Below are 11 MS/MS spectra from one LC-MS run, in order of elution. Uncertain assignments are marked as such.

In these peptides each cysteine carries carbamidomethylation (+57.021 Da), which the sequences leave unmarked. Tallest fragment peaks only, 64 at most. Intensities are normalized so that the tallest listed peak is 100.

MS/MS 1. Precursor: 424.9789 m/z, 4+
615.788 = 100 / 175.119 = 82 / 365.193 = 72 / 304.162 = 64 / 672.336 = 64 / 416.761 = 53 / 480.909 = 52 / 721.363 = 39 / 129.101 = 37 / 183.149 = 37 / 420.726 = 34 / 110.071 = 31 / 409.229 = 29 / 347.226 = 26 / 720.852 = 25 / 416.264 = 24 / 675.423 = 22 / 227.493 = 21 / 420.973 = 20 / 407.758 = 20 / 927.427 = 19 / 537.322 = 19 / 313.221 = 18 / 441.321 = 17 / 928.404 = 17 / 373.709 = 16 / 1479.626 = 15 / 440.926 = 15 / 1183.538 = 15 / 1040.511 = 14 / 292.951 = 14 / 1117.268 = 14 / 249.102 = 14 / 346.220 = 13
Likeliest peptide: KKPLGERPKDEDER
Reliability: fairly confident
Calculated mass: 1695.8904 Da
Bond coverage: 5 of 13
Fragment annotation:
- 175.119: y1
- 304.162: y2
- 615.788: y10++
- 672.336: y11++
- 720.852: y12++
- 480.909: y12+++
- 129.101: b2++
- 420.726: parent-NH3++++
- 420.973: parent-NH3++++ isotope

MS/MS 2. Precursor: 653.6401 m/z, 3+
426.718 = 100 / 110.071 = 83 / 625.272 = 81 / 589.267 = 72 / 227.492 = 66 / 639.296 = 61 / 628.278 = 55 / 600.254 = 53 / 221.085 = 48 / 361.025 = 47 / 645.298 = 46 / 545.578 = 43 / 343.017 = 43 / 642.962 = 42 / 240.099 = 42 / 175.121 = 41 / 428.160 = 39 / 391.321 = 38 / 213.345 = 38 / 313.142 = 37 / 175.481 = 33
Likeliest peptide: unknown

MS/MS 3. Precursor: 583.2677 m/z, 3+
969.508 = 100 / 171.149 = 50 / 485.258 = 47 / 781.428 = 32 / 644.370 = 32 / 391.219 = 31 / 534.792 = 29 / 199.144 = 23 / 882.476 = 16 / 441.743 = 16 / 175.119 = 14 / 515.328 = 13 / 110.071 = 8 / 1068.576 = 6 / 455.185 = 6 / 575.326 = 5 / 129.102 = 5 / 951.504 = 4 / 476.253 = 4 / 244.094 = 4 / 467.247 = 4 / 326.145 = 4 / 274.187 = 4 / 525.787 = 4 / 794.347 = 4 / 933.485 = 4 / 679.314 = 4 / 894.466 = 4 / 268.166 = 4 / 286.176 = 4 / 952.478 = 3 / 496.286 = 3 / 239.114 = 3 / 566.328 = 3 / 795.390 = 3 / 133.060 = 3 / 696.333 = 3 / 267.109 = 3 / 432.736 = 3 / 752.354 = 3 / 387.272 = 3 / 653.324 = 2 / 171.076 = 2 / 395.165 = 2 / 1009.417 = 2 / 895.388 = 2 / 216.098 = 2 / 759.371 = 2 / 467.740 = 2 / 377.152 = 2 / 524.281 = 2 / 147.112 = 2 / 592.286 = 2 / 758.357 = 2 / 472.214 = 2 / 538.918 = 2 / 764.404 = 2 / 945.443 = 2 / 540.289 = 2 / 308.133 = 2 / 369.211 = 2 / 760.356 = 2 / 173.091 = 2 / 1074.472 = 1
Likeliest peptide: no confident match

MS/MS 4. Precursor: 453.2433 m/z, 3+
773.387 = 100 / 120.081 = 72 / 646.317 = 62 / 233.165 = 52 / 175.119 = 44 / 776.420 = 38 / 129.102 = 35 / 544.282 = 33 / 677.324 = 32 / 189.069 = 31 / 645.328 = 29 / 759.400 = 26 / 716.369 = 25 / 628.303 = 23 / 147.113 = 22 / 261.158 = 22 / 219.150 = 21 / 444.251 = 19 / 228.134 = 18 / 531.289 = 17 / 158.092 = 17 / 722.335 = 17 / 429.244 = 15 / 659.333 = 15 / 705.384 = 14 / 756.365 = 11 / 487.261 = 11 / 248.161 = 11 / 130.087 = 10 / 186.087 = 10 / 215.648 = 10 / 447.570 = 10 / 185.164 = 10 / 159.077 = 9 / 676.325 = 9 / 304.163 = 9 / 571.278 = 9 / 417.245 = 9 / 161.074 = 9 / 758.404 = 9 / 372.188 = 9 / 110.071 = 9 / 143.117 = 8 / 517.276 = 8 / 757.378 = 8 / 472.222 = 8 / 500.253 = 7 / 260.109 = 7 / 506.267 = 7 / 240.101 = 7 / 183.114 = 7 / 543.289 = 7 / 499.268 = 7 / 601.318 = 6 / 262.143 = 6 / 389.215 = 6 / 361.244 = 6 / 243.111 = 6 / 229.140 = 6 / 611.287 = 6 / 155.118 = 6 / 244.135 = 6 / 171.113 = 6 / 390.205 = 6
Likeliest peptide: RDEAVVEEVRR
Reliability: tentative
Fragment annotation:
- 175.119: y1
- 215.648: y3++
- 601.318: y10++
- 472.222: b4
- 571.278: b5
- 158.092: y1-NH3
- 543.289: a5
- 447.570: parent-NH3+++
Probably mixed in: FLEQQNK, 2+, precursor 453.74. Ions: y1 147.113, b2 261.158, y3 389.215, b3 390.205, y4 517.276, b5 646.317, y6 759.400

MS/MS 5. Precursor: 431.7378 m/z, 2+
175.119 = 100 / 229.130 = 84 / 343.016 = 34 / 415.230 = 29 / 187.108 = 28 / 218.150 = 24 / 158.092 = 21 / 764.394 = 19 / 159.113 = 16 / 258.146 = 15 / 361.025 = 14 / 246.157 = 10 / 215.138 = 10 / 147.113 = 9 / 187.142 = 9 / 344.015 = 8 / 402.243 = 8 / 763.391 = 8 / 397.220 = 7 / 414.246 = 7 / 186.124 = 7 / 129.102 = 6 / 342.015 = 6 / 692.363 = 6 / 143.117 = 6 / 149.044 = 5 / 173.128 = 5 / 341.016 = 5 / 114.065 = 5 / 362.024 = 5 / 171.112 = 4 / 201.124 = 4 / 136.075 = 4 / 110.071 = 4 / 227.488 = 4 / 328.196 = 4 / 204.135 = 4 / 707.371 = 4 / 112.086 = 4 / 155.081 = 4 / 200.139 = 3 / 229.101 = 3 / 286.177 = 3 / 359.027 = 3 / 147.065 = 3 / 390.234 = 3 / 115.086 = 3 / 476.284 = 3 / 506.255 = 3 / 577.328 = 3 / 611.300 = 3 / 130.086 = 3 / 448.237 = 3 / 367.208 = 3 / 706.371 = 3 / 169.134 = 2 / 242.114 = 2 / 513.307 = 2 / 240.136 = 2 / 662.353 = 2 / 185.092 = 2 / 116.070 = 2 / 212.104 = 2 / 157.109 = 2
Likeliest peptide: VASVEMVK
Reliability: leaning
Fragment annotation:
- 147.113: y1
- 506.255: y4
- 692.363: y6
- 763.391: y7
- 171.112: b2
- 258.146: b3
- 129.102: y1-H2O
- 130.086: y1-NH3
- 240.136: b3-H2O
- 143.117: a2

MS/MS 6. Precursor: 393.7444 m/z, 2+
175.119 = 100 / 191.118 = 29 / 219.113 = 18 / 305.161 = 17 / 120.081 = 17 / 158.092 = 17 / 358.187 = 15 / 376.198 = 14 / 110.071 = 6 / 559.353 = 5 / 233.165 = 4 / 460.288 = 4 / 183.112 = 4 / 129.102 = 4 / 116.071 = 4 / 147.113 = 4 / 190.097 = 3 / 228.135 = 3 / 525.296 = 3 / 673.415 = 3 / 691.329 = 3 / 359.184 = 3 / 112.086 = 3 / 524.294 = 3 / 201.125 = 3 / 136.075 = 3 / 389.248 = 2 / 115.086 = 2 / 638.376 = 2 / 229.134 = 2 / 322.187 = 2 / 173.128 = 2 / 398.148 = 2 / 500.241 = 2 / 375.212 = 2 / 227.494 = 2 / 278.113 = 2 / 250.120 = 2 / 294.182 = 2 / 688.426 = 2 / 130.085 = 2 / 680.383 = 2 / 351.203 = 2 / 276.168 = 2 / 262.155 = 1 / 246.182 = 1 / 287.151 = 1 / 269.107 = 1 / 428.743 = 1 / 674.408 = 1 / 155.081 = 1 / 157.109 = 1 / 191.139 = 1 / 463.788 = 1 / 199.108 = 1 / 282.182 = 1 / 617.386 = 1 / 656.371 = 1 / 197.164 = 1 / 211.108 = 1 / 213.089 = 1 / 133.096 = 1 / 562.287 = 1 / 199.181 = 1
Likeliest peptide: LNVALTR
Reliability: leaning
Fragment annotation:
- 175.119: y1
- 276.168: y2
- 389.248: y3
- 460.288: y4
- 559.353: y5
- 228.135: b2
- 157.109: y1-H2O
- 158.092: y1-NH3
- 656.371: y6-NH3
- 211.108: b2-NH3
- 112.086: imm(R-NH3)

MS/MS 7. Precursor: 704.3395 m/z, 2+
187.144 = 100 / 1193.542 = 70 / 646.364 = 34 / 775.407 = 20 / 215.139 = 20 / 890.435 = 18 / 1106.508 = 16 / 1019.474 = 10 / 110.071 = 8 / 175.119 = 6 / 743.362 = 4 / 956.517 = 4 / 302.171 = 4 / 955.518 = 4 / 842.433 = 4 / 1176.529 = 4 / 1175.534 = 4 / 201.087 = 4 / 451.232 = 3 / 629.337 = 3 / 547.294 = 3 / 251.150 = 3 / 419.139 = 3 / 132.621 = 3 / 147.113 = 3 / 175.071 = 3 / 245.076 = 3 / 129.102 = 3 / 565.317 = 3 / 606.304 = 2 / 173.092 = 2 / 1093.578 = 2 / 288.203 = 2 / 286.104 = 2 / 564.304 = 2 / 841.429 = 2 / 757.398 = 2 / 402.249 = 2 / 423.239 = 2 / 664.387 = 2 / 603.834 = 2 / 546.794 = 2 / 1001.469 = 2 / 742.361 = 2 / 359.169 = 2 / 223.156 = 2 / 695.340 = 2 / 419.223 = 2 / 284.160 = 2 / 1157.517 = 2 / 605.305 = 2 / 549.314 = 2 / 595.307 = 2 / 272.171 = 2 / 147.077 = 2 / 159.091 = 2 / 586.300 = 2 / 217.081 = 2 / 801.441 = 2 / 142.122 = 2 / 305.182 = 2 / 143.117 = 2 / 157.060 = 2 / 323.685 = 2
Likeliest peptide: no confident match

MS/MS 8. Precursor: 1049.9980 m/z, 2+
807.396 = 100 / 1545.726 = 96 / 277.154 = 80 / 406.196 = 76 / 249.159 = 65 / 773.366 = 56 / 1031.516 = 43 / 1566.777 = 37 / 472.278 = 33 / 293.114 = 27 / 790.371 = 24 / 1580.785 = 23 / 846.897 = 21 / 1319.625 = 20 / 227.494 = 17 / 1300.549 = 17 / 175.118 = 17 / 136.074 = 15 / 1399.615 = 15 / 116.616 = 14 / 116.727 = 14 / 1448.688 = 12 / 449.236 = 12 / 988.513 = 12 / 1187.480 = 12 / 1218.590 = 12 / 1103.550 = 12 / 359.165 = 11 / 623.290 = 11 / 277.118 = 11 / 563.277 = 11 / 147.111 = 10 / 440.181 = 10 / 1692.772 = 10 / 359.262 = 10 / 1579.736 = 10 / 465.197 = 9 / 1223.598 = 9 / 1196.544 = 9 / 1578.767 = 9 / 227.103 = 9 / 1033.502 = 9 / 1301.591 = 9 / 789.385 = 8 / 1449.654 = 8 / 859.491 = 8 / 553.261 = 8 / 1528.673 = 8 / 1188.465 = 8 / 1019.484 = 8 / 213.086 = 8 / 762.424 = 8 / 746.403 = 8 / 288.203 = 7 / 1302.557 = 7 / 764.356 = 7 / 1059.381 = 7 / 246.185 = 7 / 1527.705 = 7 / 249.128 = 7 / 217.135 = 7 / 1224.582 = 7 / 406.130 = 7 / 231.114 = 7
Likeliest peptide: not identified

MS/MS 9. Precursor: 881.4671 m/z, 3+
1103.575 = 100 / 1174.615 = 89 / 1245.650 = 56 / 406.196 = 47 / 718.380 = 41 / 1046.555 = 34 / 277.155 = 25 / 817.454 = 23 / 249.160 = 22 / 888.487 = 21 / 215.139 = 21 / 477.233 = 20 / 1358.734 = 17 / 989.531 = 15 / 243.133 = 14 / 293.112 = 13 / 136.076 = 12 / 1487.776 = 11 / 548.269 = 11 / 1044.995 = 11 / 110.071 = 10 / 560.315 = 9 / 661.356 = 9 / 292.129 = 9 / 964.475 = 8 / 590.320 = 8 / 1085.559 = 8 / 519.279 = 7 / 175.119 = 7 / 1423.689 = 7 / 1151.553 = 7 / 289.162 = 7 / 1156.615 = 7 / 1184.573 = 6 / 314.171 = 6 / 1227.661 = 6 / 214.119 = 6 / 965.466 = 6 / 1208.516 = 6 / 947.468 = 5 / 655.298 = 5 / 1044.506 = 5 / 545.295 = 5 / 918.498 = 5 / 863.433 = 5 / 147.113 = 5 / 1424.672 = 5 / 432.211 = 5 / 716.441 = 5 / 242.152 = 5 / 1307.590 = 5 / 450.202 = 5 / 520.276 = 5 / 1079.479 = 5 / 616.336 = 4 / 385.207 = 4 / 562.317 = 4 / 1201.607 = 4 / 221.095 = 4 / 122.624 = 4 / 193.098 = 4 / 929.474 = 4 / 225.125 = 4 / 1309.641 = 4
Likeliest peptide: none found
Some peaks fit a peptide that may have been co-isolated: IYELAAGGTAVGTGLNTR, 2+, precursor 882.47. Ions: y1 175.119, b2 277.155, b3 406.196, b4 519.279, y5 560.315, b5 590.320, b6 661.356, b7 718.380, y8 817.454, y9 888.487, y10 989.531, b11 1046.555, b12 1103.575, y13 1174.615, y14 1245.650, y15 1358.734, y16 1487.776

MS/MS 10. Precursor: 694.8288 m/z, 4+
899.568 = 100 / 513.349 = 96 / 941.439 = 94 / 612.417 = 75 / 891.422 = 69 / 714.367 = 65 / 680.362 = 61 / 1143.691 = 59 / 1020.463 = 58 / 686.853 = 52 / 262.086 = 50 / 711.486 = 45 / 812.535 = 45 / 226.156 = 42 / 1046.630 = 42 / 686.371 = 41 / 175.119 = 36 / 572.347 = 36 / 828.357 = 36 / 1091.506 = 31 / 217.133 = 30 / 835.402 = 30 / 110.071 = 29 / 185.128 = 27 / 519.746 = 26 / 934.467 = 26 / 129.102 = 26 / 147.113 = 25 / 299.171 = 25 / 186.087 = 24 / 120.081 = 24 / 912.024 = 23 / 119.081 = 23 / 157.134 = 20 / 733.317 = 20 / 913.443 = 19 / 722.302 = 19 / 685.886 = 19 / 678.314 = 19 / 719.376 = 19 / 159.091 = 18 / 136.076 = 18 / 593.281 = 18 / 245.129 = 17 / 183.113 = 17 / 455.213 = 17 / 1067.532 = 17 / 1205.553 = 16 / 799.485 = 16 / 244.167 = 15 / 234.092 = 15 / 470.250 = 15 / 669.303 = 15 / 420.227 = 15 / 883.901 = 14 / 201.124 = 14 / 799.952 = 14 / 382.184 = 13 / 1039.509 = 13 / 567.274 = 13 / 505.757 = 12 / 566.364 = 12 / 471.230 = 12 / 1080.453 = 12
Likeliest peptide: (pyro)-QVEATVHKGDECQMLGPAQPFHWK
Reliability: fairly confident
Calculated mass: 2775.2897 Da
Bond coverage: 7 of 23
Fragment annotation:
- 147.113: y1
- 470.250: y3
- 714.367: y5
- 505.757: y8++
- 1067.532: y9
- 669.303: b12++
- 733.317: b13++
- 883.901: b16++
- 129.102: y1-H2O
- 183.113: a2
- 110.071: imm(H)
- 120.081: imm(F)
- 159.091: imm(W)

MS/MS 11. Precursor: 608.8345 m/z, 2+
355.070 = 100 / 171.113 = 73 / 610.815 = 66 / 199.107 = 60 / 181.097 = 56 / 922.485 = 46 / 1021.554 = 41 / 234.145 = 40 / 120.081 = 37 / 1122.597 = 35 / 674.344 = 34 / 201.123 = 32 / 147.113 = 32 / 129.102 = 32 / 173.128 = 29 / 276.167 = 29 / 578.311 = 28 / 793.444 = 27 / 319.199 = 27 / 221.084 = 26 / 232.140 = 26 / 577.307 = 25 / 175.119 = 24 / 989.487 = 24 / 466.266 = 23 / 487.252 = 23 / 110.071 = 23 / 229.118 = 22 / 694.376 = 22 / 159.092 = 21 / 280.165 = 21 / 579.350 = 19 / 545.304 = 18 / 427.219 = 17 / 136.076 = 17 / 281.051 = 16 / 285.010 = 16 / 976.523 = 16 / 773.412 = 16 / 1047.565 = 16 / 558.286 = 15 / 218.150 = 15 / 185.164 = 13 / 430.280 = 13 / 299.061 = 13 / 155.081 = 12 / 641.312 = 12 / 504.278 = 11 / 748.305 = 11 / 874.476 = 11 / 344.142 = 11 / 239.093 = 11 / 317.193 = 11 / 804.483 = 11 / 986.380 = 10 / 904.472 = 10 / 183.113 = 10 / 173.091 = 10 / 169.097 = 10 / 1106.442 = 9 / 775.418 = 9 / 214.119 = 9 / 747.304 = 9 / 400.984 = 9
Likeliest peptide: unknown

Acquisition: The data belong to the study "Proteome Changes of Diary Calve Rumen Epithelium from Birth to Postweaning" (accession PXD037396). Species sampled: Bos taurus. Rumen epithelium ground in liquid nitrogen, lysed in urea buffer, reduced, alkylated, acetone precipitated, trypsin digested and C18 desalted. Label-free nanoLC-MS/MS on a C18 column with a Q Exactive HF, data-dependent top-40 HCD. Recorded for this sample: strain: Holstein; material: rumen epithelium. Digestion protease: trypsin. Acquisition details: instrument Q Exactive HF, fragmentation HCD.